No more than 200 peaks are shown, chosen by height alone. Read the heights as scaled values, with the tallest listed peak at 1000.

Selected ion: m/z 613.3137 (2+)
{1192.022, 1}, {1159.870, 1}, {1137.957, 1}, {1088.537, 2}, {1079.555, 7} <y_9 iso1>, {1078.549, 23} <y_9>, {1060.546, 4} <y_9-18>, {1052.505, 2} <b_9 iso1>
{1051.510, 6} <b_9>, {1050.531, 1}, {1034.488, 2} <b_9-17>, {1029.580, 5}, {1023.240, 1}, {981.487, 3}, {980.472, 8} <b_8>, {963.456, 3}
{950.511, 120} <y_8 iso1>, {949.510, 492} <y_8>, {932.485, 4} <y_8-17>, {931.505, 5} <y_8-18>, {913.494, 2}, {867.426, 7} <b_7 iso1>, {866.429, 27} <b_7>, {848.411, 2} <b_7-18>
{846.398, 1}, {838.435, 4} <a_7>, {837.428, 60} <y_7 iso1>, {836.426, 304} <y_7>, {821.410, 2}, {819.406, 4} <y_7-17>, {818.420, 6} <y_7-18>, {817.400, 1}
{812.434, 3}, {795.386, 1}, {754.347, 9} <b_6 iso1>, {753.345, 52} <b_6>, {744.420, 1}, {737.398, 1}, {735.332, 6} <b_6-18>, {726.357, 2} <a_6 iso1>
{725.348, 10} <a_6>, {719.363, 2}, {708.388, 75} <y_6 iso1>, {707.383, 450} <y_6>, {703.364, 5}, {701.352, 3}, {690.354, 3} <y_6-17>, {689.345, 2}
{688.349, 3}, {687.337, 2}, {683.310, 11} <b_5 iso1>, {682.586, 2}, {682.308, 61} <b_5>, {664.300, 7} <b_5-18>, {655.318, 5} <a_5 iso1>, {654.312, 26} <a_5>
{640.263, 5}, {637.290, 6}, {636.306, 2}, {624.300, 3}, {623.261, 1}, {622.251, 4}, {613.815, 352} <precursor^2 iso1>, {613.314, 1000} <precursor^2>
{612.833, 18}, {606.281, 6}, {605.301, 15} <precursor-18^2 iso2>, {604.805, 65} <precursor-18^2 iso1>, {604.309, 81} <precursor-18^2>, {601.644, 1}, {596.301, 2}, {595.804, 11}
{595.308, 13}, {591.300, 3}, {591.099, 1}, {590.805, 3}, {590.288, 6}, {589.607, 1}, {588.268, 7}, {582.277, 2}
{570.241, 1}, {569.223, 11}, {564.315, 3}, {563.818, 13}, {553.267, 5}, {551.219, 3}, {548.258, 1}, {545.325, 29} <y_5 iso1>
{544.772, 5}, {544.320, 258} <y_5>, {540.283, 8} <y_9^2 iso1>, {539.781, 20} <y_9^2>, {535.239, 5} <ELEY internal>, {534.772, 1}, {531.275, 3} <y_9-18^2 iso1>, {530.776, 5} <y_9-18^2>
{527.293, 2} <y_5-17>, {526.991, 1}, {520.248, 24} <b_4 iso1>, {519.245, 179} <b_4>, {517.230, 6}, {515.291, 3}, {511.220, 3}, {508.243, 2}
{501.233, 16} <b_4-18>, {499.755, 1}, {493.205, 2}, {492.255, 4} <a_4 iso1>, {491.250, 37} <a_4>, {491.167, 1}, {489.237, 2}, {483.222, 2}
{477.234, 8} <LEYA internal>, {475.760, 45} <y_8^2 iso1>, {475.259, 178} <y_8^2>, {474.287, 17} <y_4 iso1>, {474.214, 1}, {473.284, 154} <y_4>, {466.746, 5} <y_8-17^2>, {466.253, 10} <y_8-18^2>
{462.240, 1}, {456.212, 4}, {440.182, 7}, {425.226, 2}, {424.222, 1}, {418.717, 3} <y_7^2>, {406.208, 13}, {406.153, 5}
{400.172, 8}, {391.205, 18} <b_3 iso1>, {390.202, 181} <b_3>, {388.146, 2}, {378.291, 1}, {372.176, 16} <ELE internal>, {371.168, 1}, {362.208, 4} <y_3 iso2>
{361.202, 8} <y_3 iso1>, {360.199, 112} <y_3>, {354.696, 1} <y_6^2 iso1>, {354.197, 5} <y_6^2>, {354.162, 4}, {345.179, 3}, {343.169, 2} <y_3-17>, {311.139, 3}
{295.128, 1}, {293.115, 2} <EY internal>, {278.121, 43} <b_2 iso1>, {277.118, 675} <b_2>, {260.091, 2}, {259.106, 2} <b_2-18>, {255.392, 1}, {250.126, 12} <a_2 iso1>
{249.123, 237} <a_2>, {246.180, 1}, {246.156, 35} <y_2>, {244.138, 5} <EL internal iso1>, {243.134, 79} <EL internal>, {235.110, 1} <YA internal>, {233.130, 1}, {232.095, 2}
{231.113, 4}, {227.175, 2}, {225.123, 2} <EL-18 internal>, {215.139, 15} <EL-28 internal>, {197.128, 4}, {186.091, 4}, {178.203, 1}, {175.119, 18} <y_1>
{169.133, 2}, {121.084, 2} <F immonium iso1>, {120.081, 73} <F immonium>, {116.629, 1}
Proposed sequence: FELEYALNAR (99%)
Error: -0.8 ppm
Neutral mass: 1224.613 Da

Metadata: Recorded for this sample: run type: standard. The method of fragmentation was HCD. Material: synthetic peptides.